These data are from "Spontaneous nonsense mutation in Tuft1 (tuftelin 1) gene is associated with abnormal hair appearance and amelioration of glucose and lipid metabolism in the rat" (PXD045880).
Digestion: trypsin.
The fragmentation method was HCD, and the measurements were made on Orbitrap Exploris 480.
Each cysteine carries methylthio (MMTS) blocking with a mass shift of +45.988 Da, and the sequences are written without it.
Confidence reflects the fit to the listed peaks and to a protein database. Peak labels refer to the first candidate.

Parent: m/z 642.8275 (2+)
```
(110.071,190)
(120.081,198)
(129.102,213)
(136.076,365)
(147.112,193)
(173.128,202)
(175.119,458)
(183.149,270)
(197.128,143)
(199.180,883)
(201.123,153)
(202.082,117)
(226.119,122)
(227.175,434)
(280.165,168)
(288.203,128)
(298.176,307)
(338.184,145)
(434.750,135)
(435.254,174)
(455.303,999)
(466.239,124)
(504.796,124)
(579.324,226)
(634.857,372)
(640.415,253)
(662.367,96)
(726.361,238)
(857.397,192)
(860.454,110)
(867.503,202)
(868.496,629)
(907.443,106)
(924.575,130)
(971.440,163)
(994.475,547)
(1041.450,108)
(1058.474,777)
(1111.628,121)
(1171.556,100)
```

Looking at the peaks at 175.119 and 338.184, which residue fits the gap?
The residue mass of tyrosine (Y) is 163.063, which matches the gap of 163.065.

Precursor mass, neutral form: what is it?
Neutral mass: 1283.640 Da; formula: (m/z − 1.00728) × 2.

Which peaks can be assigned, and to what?
imm. Y (136.08) | y1 (175.12) | a2 (199.18) | b2 (227.18) | y2 (338.18) | y3 (466.24) | y4 (579.32) | y5 (726.36) | y6 (857.40) | y7-CH4SO (907.44) | y7 (971.44) | y8-CH4SO (994.48) | y8-NH3 (1041.45) | y8 (1058.47) | y9 (1171.56)

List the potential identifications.
LLSNMM[Oxidation]LQYR
Probability: 98%

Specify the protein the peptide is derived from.
Proteasome subunit beta type-8 (Psmb8, P28064), residues 154 to 163.

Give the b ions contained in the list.
b2.